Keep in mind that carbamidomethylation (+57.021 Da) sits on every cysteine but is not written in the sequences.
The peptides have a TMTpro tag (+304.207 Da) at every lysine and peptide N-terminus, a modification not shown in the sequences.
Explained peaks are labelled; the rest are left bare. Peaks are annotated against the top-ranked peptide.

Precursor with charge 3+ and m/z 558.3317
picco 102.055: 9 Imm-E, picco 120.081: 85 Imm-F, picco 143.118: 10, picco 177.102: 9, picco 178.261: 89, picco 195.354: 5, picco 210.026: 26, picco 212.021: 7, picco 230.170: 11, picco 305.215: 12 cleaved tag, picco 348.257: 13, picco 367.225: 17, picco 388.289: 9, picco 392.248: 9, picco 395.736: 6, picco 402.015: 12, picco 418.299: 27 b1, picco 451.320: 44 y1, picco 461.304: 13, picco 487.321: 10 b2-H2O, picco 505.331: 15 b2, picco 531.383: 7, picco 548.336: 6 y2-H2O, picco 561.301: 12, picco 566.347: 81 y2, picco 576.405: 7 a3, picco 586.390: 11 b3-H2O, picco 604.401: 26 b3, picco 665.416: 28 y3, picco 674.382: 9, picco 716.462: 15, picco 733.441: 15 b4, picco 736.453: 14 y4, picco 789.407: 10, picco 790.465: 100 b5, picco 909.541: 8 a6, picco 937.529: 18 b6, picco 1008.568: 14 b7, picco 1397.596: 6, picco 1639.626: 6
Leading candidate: LSVEGFAVDK
Conf.: very strong
PTMs: only the fixed ones
Chemical formula: C64[13C]14H127N13[15N]4O22
Explained intensity: 64%
Bonds covered: 9 of 9
Residues whose order the peaks leave open: none

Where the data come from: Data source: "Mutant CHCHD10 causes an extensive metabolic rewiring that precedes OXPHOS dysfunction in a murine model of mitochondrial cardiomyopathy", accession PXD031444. In terms of species, the sample is from Mus musculus. Recorded for this sample: material: heart. The protease here was trypsin. Setup: Orbitrap Fusion Lumos, HCD.